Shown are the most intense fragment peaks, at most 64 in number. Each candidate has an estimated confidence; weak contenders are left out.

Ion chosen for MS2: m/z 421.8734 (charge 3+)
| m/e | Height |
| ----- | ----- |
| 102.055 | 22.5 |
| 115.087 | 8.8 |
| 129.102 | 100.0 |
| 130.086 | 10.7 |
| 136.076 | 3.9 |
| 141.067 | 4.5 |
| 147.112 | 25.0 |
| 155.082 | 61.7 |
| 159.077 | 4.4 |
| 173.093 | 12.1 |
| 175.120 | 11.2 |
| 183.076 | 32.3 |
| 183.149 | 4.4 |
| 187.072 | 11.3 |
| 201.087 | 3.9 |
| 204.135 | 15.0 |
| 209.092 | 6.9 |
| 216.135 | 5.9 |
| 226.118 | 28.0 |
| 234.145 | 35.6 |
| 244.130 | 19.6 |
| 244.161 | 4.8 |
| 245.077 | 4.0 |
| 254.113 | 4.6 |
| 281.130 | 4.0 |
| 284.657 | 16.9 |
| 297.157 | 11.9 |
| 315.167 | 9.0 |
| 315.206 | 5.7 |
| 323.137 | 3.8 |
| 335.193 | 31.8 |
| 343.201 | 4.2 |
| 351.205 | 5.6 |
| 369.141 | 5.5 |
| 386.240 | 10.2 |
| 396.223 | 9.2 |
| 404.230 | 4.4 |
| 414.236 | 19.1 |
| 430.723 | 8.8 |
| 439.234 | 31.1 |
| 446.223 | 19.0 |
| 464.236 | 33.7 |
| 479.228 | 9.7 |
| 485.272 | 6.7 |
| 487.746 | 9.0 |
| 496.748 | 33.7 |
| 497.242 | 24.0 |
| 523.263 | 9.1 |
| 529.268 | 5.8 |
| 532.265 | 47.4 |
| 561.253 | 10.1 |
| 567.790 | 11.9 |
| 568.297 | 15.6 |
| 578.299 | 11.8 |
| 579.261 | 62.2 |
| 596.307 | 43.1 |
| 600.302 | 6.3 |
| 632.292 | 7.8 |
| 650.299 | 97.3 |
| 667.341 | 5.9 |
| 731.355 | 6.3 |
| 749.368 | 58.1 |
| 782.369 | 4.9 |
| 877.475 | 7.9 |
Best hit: EAADKVADETSK (confidence 0.99)
Mods: none; Formula: C51H86N14O23; Calculated mass: 1262.5990 Da; Error: -0.5 ppm; Protein match: Lipoprotein (Celly_1069, F0REU3); Residues: 41-52; Taxon: Cellulophaga lytica; Measured neutral mass: 1262.598 Da; Order not shown by the fragments: none
Ions assigned: [(102.055, "a1"), (129.102, "y1-H2O"), (130.086, "y1-NH3"), (147.112, "y1"), (159.077, "int AD-CO"), (173.093, "a2"), (183.076, "b2-H2O"), (187.072, "int AD"), (201.087, "b2"), (216.135, "y2-H2O"), (234.145, "y2"), (244.130, "a3"), (245.077, "int DE"), (254.113, "b3-H2O"), (281.130, "y5-H2O²⁺"), (315.167, "int ADK"), (335.193, "y3"), (343.201, "int DKV"), (369.141, "b4-H2O"), (414.236, "int ADKV"), (430.723, "y8-NH3²⁺"), (439.234, "y8²⁺"), (446.223, "y4-H2O"), (464.236, "y4"), (487.746, "y9-H2O²⁺"), (496.748, "y9²⁺"), (497.242, "b5-H2O"), (523.263, "y10-H2O²⁺"), (532.265, "y10²⁺"), (561.253, "y5-H2O"), (567.790, "y11²⁺"), (568.297, "y11²⁺ isotope"), (579.261, "y5"), (596.307, "b6-H2O"), (632.292, "y6-H2O"), (650.299, "y6"), (667.341, "b7-H2O"), (731.355, "y7-H2O"), (749.368, "y7"), (782.369, "b8-H2O"), (877.475, "y8")]

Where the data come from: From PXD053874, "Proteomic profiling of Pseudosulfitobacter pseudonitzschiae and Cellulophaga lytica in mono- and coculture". Organisms in this study: Cellulophaga lytica and Pseudosulfitobacter pseudonitzschiae. The sample: material: cells from agar colonies; medium: RMAR agar (1.2% agar). Digestion of the proteins employed trypsin. How were the spectra acquired? On Orbitrap Exploris 480, using HCD.